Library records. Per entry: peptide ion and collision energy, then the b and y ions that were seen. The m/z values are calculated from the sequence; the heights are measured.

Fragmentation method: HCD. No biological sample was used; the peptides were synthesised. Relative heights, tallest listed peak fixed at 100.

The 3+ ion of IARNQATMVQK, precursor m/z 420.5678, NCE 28
Ion at 147.113, int. 18.4 y1+
Ion at 185.128, int. 4.4 b2+
Ion at 253.144, int. 1.2 y4++
Ion at 275.171, int. 18.8 y2+
Ion at 292.169, int. 13.3 b5++
Ion at 303.668, int. 3.3 y5++
Ion at 327.688, int. 2.7 b6++
Ion at 341.230, int. 2.2 b3+
Ion at 374.240, int. 27.7 y3+
Ion at 403.215, int. 1.6 y7++
Ion at 455.272, int. 9.4 b4+
Ion at 505.280, int. 28.4 y4+
Ion at 538.287, int. 16.1 y9++
Ion at 557.295, int. 2.0 b10++
Ion at 573.806, int. 100.0 y10++
Ion at 583.331, int. 25.2 b5+
Ion at 606.328, int. 52.9 y5+
Ion at 654.368, int. 13.1 b6+
Ion at 677.365, int. 10.4 y6+
Ion at 755.416, int. 6.0 b7+
Ion at 886.456, int. 3.6 b8+
Ion at 985.525, int. 1.7 b9+

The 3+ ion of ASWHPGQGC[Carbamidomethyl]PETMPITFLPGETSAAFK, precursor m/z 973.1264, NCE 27
Ion at 147.113, int. 1.0 y1+
Ion at 294.181, int. 12.3 y2+
Ion at 365.218, int. 1.4 y3+
Ion at 436.255, int. 0.8 y4+
Ion at 454.230, int. 12.9 y9++
Ion at 482.215, int. 2.5 b4+
Ion at 510.772, int. 3.2 y10++
Ion at 523.287, int. 1.4 y5+
Ion at 604.251, int. 2.2 b11++
Ion at 624.335, int. 3.0 y6+
Ion at 654.775, int. 8.1 b12++
Ion at 720.295, int. 6.9 b13++
Ion at 739.898, int. 10.0 y14++
Ion at 753.378, int. 1.6 y7+
Ion at 764.347, int. 2.4 b7+
Ion at 768.822, int. 4.5 b14++
Ion at 805.418, int. 2.5 y15++
Ion at 810.399, int. 4.5 y8+
Ion at 821.369, int. 1.0 b8+
Ion at 825.364, int. 2.5 b15++
Ion at 875.887, int. 4.8 b16++
Ion at 907.452, int. 100.0 y9+
Ion at 949.422, int. 5.4 b17++
Ion at 968.990, int. 1.0 y18++
Ion at 981.400, int. 10.7 b9+
Ion at 1005.964, int. 2.2 b18++
Ion at 1020.536, int. 13.9 y10+
Ion at 1167.604, int. 12.8 y11+
Ion at 1207.495, int. 3.5 b11+
Ion at 1218.582, int. 1.0 y23++
Ion at 1268.652, int. 15.0 y12+
Ion at 1308.543, int. 4.3 b12+
Ion at 1381.736, int. 2.8 y13+
Ion at 1439.583, int. 23.2 b13+
Ion at 1478.789, int. 19.0 y14+
Ion at 1609.829, int. 0.9 y15+
Ion at 1649.720, int. 2.1 b15+

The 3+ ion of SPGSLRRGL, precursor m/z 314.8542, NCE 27
Ion at 185.092, int. 1.8 b2+
Ion at 351.224, int. 5.5 y6++
Ion at 379.735, int. 100.0 y7++
Ion at 428.262, int. 76.5 y8++

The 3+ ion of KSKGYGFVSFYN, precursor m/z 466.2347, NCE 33
Ion at 133.061, int. 100.0 y1+
Ion at 216.134, int. 2.4 b2+
Ion at 296.124, int. 8.9 y2+
Ion at 344.229, int. 1.9 b3+
Ion at 384.706, int. 3.4 b7++
Ion at 401.251, int. 1.4 b4+
Ion at 434.240, int. 4.0 b8++
Ion at 477.756, int. 6.6 b9++
Ion at 551.290, int. 2.7 b10++
Ion at 564.314, int. 3.2 b5+
Ion at 621.336, int. 2.6 b6+
Ion at 768.404, int. 7.7 b7+
Ion at 867.472, int. 3.5 b8+
Ion at 954.504, int. 7.8 b9+
Ion at 1101.573, int. 5.3 b10+

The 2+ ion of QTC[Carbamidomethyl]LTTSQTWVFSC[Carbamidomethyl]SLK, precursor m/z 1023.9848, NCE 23
Ion at 147.113, int. 5.7 y1+
Ion at 347.229, int. 7.4 y3+
Ion at 390.144, int. 16.0 b3+
Ion at 503.228, int. 29.7 b4+
Ion at 507.260, int. 9.9 y4+
Ion at 594.292, int. 63.5 y5+
Ion at 604.276, int. 15.1 b5+
Ion at 705.324, int. 9.5 b6+
Ion at 741.360, int. 100.0 y6+
Ion at 840.428, int. 45.8 y7+
Ion at 909.432, int. 34.3 y15++
Ion at 920.414, int. 7.2 b8+
Ion at 1026.508, int. 45.7 y8+
Ion at 1127.555, int. 61.1 y9+
Ion at 1255.614, int. 37.7 y10+
Ion at 1342.646, int. 62.8 y11+
Ion at 1443.694, int. 57.5 y12+
Ion at 1544.741, int. 32.3 y13+

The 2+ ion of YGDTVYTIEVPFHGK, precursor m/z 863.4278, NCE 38
Ion at 147.113, int. 7.7 y1+
Ion at 204.134, int. 14.8 y2+
Ion at 221.092, int. 20.2 b2+
Ion at 336.119, int. 35.9 b3+
Ion at 341.193, int. 74.2 y3+
Ion at 437.167, int. 19.6 b4+
Ion at 488.262, int. 10.5 y4+
Ion at 536.235, int. 4.5 b5+
Ion at 585.314, int. 100.0 y5+
Ion at 684.383, int. 17.2 y6+
Ion at 813.425, int. 8.6 y7+
Ion at 926.509, int. 5.6 y8+
Ion at 1027.557, int. 9.7 y9+
Ion at 1190.620, int. 9.4 y10+

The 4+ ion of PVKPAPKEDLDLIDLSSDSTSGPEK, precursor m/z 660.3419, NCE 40
Ion at 147.113, int. 94.7 y1+
Ion at 187.108, int. 27.0 y3++
Ion at 197.128, int. 100.0 b2+
Ion at 325.223, int. 46.3 b3+
Ion at 373.208, int. 73.7 y3+
Ion at 430.230, int. 99.7 y4+
Ion at 481.769, int. 11.6 b9++
Ion at 493.313, int. 24.1 b5+
Ion at 517.262, int. 93.7 y5+
Ion at 538.311, int. 14.4 b10++
Ion at 595.824, int. 92.3 b11++
Ion at 618.309, int. 49.7 y6+
Ion at 652.366, int. 86.9 b12++
Ion at 705.341, int. 81.7 y7+
Ion at 766.422, int. 40.7 b14++
Ion at 820.368, int. 60.4 y8+
Ion at 907.400, int. 72.8 y9+
Ion at 994.432, int. 66.4 y10+
Ion at 1222.543, int. 20.0 y12+
Ion at 1303.726, int. 17.5 b12+

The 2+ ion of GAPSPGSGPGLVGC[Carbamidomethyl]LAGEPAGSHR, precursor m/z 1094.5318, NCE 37
Ion at 129.066, int. 1.6 b2+
Ion at 175.119, int. 26.5 y1+
Ion at 226.119, int. 10.4 b3+
Ion at 312.178, int. 9.7 y2+
Ion at 313.151, int. 4.2 b4+
Ion at 399.210, int. 7.0 y3+
Ion at 410.203, int. 1.1 b5+
Ion at 456.231, int. 11.2 y4+
Ion at 467.225, int. 3.9 b6+
Ion at 527.268, int. 4.4 y5+
Ion at 554.257, int. 2.7 b7+
Ion at 611.278, int. 1.4 b8+
Ion at 624.321, int. 100.0 y6+
Ion at 655.817, int. 1.2 y13++
Ion at 753.364, int. 8.0 y7+
Ion at 765.353, int. 1.2 b10+
Ion at 789.396, int. 8.3 y16++
Ion at 810.385, int. 31.2 y8+
Ion at 817.907, int. 3.1 y17++
Ion at 861.423, int. 2.3 y18++
Ion at 878.437, int. 1.6 b11+
Ion at 881.422, int. 31.2 y9+
Ion at 889.934, int. 1.2 y19++
Ion at 938.460, int. 20.7 y20++
Ion at 994.506, int. 14.2 y10+
Ion at 1030.503, int. 2.2 y22++
Ion at 1154.537, int. 12.1 y11+
Ion at 1211.559, int. 71.9 y12+
Ion at 1310.627, int. 37.6 y13+
Ion at 1423.711, int. 5.7 y14+
Ion at 1480.733, int. 5.3 y15+
Ion at 1577.785, int. 14.5 y16+
Ion at 1634.807, int. 8.8 y17+
Ion at 1721.839, int. 3.4 y18+
Ion at 1778.860, int. 3.8 y19+
Ion at 1875.913, int. 5.3 y20+
Ion at 1876.886, int. 6.6 b22+
Ion at 1962.945, int. 1.3 y21+